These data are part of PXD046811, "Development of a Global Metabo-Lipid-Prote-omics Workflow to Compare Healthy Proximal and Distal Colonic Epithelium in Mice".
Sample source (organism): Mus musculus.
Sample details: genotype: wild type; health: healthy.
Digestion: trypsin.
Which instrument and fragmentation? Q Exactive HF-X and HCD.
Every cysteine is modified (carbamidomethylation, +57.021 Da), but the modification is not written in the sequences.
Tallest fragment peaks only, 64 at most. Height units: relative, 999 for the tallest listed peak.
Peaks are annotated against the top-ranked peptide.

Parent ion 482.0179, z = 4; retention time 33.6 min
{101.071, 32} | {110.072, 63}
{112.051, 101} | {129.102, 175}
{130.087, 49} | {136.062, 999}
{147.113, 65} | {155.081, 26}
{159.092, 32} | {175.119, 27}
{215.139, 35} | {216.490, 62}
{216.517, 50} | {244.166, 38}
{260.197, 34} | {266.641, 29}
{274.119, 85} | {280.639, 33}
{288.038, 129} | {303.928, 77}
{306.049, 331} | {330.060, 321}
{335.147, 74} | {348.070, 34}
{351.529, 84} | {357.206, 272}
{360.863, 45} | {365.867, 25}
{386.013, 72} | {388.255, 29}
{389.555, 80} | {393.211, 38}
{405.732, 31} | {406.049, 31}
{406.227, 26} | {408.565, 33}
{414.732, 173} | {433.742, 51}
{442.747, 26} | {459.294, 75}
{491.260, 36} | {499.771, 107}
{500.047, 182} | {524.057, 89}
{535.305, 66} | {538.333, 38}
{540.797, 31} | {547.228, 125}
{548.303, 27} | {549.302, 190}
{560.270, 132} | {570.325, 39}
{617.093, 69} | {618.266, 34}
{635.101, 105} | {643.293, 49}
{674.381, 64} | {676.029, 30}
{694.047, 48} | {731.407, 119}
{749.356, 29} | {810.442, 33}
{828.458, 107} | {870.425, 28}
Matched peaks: 357.206 y7-H2O²⁺, 549.302 b9²⁺, 129.102 y1-H2O, 414.732 y8²⁺, 560.270 b4, 731.407 y7, 499.771 b8²⁺, 828.458 y8, 459.294 y4, 147.113 y1, 674.381 y6, 110.072 immonium H, 433.742 b7-H2O²⁺, 130.087 y1-NH3, 570.325 y5-NH3, 393.211 b6²⁺, 538.333 internal PKVNV, 491.260 b8-NH3²⁺, 260.197 y2, 810.442 y8-H2O, 280.639 b4²⁺, 101.071 immonium Q, 405.732 y8-H2O²⁺, 388.255 y3, 442.747 b7²⁺
First choice: HREHPKVNVPGSQAQLK 0.99
Calculated mass: 1924.0391 Da
Precursor mass error: +1.7 ppm
Explained intensity: 35%
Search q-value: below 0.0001
Protein: Nucleobindin-1 (Nucb1, Q02819)
Residues: 212-228
Protein's organism: Mus musculus
Measured neutral mass: 1924.042 Da
Order not shown by the fragments: H1-H4, P5-K6, S12-Q13